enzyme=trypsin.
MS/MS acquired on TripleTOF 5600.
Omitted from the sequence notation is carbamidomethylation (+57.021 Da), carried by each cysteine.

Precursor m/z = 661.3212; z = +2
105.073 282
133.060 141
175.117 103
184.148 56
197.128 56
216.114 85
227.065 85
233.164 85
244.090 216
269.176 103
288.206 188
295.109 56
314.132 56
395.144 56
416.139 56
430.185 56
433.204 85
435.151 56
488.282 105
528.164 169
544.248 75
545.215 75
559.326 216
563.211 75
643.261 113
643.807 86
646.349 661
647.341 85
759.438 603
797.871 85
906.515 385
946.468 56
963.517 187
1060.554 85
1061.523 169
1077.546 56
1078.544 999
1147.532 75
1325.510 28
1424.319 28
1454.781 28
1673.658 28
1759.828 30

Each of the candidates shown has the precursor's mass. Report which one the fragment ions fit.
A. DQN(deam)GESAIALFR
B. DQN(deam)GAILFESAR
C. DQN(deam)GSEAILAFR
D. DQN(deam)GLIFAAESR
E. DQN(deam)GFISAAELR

E, DQN(deam)GFISAAELR.

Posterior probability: 99%
Assignments: 1078.544 [y10] | 646.349 [y6] | 759.438 [y7] | 906.515 [y8] | 244.090 [b2] | 559.326 [y5] | 288.206 [y2] | 963.517 [y9] | 1061.523 [y10-NH3] | 488.282 [y4] | 175.117 [y1] | 227.065 [b2-NH3] | 433.204 [int(N(deam)GFI)] | 1060.554 [y10-H2O] | 563.211 [b5] | 1147.532 [b11] | 416.139 [b4]